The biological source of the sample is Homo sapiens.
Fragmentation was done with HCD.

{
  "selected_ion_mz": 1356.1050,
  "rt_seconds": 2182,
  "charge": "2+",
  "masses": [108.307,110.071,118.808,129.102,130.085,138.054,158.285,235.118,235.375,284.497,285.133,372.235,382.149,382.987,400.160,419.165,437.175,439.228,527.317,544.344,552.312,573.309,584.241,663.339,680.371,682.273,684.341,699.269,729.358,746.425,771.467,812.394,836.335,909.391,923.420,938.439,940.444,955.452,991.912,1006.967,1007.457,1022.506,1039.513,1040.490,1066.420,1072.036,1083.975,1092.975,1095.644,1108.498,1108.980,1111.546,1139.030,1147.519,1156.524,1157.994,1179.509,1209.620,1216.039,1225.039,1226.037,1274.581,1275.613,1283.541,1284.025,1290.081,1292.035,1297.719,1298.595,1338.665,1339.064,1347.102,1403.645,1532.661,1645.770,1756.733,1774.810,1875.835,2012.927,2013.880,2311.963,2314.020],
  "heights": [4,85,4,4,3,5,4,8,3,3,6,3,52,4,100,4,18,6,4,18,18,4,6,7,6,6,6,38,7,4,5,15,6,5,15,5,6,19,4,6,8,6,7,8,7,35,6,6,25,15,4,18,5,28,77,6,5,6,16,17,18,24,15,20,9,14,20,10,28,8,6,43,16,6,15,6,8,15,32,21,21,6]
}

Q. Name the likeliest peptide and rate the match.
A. DFHPSDHTELEEYRPEFSNFSK (prob. 99%)

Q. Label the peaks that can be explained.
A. b3 400.16; imm H 110.07; y19 2+ 1156.52; b3-H2O 382.15; prec-H2O 2+ 1347.10; b6 699.27; y16 2012.93; y19-H2O 2+ 1147.52; y21 2+ 1298.60; y8 955.45; y9 1111.55; internal HPSD 437.18; y20 2+ 1225.04; y20-H2O 2+ 1216.04; y11 1403.65; y13 1645.77; y21-NH3 2+ 1290.08; internal HP 235.12; y14 1774.81; b9 1066.42; y6 729.36; b5 584.24; internal FH 285.13; y16 2+ 1006.97; b7 836.34; b14 1756.73; b10 1179.51; y15 2+ 938.44; b16 2+ 991.91; b18 2+ 1108.98; y1-H2O 129.10; y1-NH3 130.09

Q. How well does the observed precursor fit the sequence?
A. Expected m/z 1356.1041; deviation +0.7 ppm.